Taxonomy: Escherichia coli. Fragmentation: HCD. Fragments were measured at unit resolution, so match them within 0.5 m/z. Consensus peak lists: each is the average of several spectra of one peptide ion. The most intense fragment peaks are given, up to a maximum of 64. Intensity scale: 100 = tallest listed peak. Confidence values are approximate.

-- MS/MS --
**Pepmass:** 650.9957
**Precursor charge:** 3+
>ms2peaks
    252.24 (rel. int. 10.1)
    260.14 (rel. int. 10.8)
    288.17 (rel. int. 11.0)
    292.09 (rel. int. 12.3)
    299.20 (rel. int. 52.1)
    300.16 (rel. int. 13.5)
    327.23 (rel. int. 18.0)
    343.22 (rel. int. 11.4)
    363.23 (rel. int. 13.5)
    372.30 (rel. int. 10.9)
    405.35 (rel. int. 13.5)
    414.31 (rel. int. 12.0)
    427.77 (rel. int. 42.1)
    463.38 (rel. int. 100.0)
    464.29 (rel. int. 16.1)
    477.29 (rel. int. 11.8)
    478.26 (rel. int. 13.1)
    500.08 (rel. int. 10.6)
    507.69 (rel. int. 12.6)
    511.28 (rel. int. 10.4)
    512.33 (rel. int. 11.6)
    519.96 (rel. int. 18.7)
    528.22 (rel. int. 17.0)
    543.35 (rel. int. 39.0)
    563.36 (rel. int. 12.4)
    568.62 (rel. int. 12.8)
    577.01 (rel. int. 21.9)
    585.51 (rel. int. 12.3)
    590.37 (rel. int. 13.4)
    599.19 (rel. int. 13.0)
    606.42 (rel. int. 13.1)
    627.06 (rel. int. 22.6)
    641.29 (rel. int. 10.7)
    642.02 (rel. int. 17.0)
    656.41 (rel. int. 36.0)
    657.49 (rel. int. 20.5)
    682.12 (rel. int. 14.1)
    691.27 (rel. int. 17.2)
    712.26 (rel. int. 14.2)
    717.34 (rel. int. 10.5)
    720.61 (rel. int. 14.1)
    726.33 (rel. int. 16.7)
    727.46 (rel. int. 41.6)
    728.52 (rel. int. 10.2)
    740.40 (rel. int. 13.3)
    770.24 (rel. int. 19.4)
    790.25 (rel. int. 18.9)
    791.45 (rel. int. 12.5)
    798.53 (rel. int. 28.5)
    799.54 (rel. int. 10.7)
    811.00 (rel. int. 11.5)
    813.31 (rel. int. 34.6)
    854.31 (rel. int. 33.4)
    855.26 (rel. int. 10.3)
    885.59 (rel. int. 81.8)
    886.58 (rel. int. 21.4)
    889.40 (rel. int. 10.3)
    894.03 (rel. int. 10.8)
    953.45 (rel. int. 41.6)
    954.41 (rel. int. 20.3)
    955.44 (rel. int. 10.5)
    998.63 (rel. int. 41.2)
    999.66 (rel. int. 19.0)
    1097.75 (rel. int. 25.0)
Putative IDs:
#1 YYDM(ox)HQVISAAL(+6)YQVK (0.99)
Formula: C83[13C]6H133N21O26S; Theoretical neutral mass: 1949.9653 Da; Share of listed intensity explained: 47%; Bonds covered: 9 of 15; Protein match: UDP-galactopyranose mutase (glf, P37747); Taxon: Escherichia coli; Order taken from the database: D3-M4, L12-K16
Peak annotations:
885.59  y(8)
299.20  a(2)
427.77  b(6)(2+)
953.45  b(7)
727.46  y(6)
998.63  y(9)
656.41  y(5)
813.31  y(14)(2+)
854.31  b(6)
798.53  y(7)
1097.75  y(10)
886.58  y(8) isotope
954.41  b(7) isotope
999.66  y(9) isotope
327.23  b(2)
726.33  b(5)
682.12  y(12)(2+)
477.29  b(7)(2+)
799.54  y(7) isotope
500.08  y(9)(2+)
855.26  b(6) isotope
728.52  y(6) isotope